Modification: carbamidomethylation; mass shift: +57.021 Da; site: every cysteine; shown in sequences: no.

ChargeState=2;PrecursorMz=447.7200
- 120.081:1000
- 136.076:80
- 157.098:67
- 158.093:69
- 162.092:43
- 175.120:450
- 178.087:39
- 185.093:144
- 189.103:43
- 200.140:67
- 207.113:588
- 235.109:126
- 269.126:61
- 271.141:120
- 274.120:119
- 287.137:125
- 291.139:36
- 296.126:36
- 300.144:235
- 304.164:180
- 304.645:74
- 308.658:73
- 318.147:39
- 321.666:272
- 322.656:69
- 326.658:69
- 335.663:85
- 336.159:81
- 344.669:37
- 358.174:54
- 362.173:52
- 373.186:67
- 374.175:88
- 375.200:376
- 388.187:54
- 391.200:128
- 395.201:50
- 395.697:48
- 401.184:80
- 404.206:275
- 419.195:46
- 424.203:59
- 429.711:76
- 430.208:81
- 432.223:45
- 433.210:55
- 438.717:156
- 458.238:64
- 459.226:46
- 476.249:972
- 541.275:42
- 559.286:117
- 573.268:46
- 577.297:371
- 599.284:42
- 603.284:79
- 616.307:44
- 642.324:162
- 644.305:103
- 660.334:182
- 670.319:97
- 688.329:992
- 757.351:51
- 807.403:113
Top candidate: NLFSEER (confidence 70%) / another sequence or form (confidence 30%)
Neutral mass: 893.425 Da
Peak assignments:
- 120.081:1000 (Imm-F)
- 136.076:80 (?)
- 157.098:67 (?)
- 158.093:69 (y1-NH3+)
- 162.092:43 (?)
- 175.120:450 (y1+)
- 178.087:39 (?)
- 185.093:144 (?)
- 189.103:43 (?)
- 200.140:67 (a2+)
- 207.113:588 (?)
- 235.109:126 (?)
- 269.126:61 (?)
- 271.141:120 (?)
- 274.120:119 (?)
- 287.137:125 (y2-NH3+)
- 291.139:36 (?)
- 296.126:36 (?)
- 300.144:235 (?)
- 304.164:180 (y2+)
- 304.645:74 (?)
- 308.658:73 (?)
- 318.147:39 (?)
- 321.666:272 (?)
- 322.656:69 (?)
- 326.658:69 (?)
- 335.663:85 (?)
- 336.159:81 (?)
- 344.669:37 (?)
- 358.174:54 (b3-NH3+)
- 362.173:52 (?)
- 373.186:67 (?)
- 374.175:88 (?)
- 375.200:376 (b3+)
- 388.187:54 (?)
- 391.200:128 (?)
- 395.201:50 (?)
- 395.697:48 (?)
- 401.184:80 (?)
- 404.206:275 (?)
- 419.195:46 (?)
- 424.203:59 (?)
- 429.711:76 (?)
- 430.208:81 (?)
- 432.223:45 (?)
- 433.210:55 (y3+)
- 438.717:156 (prec-H2O++)
- 458.238:64 (?)
- 459.226:46 (?)
- 476.249:972 (?)
- 541.275:42 (?)
- 559.286:117 (?)
- 573.268:46 (b5-H2O+)
- 577.297:371 (?)
- 599.284:42 (?)
- 603.284:79 (?)
- 616.307:44 (?)
- 642.324:162 (?)
- 644.305:103 (?)
- 660.334:182 (?)
- 670.319:97 (?)
- 688.329:992 (?)
- 757.351:51 (?)
- 807.403:113 (?)

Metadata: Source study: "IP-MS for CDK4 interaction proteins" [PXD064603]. Sample from Homo sapiens. Proteins were subjected to digestion with trypsin. Recorded with HCD fragmentation (instrument: Orbitrap Fusion Lumos).